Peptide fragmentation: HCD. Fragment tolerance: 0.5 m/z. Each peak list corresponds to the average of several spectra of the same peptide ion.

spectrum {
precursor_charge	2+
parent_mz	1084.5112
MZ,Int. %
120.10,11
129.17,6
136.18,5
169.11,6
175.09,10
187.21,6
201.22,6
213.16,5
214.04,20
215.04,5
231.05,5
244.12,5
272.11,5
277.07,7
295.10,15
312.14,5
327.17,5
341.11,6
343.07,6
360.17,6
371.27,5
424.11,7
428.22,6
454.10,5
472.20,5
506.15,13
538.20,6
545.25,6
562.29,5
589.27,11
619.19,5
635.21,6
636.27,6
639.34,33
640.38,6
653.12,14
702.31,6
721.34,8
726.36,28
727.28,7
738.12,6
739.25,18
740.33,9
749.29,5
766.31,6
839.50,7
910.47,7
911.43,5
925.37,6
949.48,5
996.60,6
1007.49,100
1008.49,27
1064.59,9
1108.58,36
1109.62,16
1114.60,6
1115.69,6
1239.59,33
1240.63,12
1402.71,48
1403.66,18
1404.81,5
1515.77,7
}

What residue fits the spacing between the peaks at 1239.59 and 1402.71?
The interval measures 163.12 and matches tyrosine (Y), residue mass 163.06.

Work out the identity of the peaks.
y1 at 175.09, y3 at 371.27, y4 at 428.22, y7 at 639.34, y8 at 726.36, y9 at 839.50, y10 at 910.47, y11 at 1007.49, y12 at 1108.58, y13 at 1239.59, y14 at 1402.71, y15 at 1515.77, b2 at 295.10, b3 at 424.11, b4 at 538.20, b5 at 653.12, b6 at 766.31, b2-18 at 277.07, b5-18 at 635.21, b5-17 at 636.27, b6-17 at 749.29, imm. Y at 136.18, y7 isotope at 640.38, y8 isotope at 727.28, y11 isotope at 1008.49, y12 isotope at 1109.62, y13 isotope at 1240.63, y14 isotope at 1403.66

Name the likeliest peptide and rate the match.
FM(ox)ENDIYMTPALSPGGGPVR
Conf.: 0.99
Next best: none close

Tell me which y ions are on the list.
y1, y3, y4, y7, y8, y9, y10, y11, y12, y13, y14 and y15.

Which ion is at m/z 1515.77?
m/z 1515.77 = y15; the last 15 residues (IYMTPALSPGGGPVR), charge 1+.

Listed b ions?
b2, b3, b4, b5 and b6.